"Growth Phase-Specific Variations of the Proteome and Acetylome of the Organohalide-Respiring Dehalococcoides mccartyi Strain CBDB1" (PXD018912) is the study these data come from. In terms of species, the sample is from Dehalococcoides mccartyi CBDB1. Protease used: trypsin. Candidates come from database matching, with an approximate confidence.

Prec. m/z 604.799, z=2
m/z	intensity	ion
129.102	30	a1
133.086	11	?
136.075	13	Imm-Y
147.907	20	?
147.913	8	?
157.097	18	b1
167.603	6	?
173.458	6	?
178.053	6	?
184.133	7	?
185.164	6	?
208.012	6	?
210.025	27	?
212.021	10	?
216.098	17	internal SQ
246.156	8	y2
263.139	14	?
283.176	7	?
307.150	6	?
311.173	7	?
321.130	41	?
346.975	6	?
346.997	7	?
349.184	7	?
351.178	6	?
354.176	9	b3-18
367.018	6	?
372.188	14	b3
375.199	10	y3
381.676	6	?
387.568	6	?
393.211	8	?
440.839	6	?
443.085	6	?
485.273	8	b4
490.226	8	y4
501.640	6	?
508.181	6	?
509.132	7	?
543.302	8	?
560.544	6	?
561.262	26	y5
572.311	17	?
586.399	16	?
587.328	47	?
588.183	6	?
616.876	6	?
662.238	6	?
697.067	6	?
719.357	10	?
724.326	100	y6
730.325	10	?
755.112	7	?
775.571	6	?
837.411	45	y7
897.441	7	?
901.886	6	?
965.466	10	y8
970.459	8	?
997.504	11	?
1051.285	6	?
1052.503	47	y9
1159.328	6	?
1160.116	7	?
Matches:
  (carb)-ISQIYADEAR, probability 90%
Mods: carbamylation on the N-terminus; Molecular formula: C51H81N15O19; Backbone bonds with an ion: 8 of 9; Source protein: Large ribosomal subunit protein uL22 (rplV, Q3ZZL9); Location: 71-80; Taxon: Dehalococcoides mccartyi; Neutral mass: 1207.583 Da